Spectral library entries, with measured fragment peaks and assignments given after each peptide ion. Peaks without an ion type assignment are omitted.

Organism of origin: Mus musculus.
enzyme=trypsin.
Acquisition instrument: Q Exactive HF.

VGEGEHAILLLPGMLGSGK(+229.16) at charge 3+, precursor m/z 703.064
230.170|100 = tag ion
268.166|8 = internal LPG
286.122|24 = internal PGM
322.188|3 = internal HAI
376.276|74 = y1
395.168|6 = internal GEHA
433.297|28 = y2
520.330|31 = y3
559.340|9 = y4-18
577.351|96 = y4
581.267|7 = a6
609.263|12 = b6
652.305|11 = a7
662.289|6 = b7-18
680.300|35 = b7
690.437|21 = y5
765.389|9 = a8
793.384|38 = b8
821.475|6 = y6
878.496|8 = y7
906.468|36 = b9
975.550|8 = y8
1019.553|20 = b10
Conf.: confident, 99%

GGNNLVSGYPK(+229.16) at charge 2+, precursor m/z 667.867
136.076|14 = immonium Y
201.098|2 = a3
212.066|7 = b3-17
229.093|14 = b3
230.170|84 = tag ion
308.125|2 = internal SGY
325.125|2 = b4-18
326.109|14 = b4-17
342.177|2 = internal NNL
343.136|5 = b4
376.275|30 = y1
439.193|10 = b5-17
456.219|5 = b5
473.328|100 = y2
618.384|2 = y3-18
636.391|7 = y3
693.413|9 = y4
780.445|18 = y5
879.515|9 = y6
Conf.: confident, 99%

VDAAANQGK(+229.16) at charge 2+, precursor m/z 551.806
215.102|45 = b2
230.170|100 = tag ion
258.108|53 = internal DAA
286.139|37 = b3
357.176|8 = b4
376.276|47 = y1
433.297|86 = y2
544.329|14 = y3-17
561.355|35 = y3
675.400|8 = y4
746.436|12 = y5
Conf.: confident, 99%

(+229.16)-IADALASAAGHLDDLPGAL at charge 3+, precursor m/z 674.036
132.102|14 = y1
226.119|62 = internal PGA
230.170|62 = tag ion
266.125|14 = internal AGH
343.254|15 = b1
357.213|35 = y4
481.205|13 = internal HLDD
529.318|96 = b3
600.356|100 = b4
604.334|17 = b11^2
660.879|11 = b12^2
713.440|58 = b5
718.391|38 = b13^2
775.905|54 = b14^2
784.476|17 = b6
871.507|40 = b7
924.533|11 = b8-18
1013.582|31 = b9
1070.607|57 = b10
Conf.: confident, 99%